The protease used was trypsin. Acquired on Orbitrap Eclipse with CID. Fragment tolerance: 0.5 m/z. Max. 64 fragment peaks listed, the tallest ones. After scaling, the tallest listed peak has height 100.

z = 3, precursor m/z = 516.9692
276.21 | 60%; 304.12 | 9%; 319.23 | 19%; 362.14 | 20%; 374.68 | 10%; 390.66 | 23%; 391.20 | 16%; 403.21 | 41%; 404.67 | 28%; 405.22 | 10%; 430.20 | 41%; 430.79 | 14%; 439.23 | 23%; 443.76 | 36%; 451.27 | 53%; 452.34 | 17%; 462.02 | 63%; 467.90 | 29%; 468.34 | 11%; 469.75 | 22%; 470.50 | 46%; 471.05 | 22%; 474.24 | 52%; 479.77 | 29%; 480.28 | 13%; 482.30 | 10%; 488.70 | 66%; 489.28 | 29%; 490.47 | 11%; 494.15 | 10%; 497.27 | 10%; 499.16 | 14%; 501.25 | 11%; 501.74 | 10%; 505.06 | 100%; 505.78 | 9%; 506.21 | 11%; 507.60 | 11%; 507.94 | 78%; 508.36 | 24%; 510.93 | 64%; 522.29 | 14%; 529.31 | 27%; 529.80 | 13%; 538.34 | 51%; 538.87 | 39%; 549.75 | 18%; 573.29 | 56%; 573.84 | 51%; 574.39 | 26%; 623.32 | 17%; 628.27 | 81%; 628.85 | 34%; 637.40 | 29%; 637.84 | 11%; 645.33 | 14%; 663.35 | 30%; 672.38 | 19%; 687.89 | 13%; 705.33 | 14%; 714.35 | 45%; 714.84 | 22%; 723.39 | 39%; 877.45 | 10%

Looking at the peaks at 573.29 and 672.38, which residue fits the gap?
The gap amounts to 99.09; the matching residue is valine (V) at residue mass 99.07.

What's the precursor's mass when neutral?
It comes to 1547.886 Da, via (m/z − 1.00728) × 3.

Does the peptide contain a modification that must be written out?
Yes, list a TMTpro tag on the N-terminus.

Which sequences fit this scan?
(tmtpro)-LATGTEVVAVER - firm, 99%

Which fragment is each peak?
b7^2+ 488.70
prec-18^3+ 510.93
y5 573.29
y4 474.24
b8^2+ 538.34
b9^2+ 573.84
y3 403.21
b2 489.28
b6^2+ 439.23
y6 672.38
b10^2+ 623.32
b11^2+ 687.89
b2 iso1 490.47
b6 877.45
y2 304.12

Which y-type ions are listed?
y2, y3, y4, y5 and y6.

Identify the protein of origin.
Putative transcriptional regulator of N-Acetylglucosamine utilization, GntR family (KY5_0695c, A0A291Q2G1), residues 122 to 133.

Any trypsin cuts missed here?
No site was missed.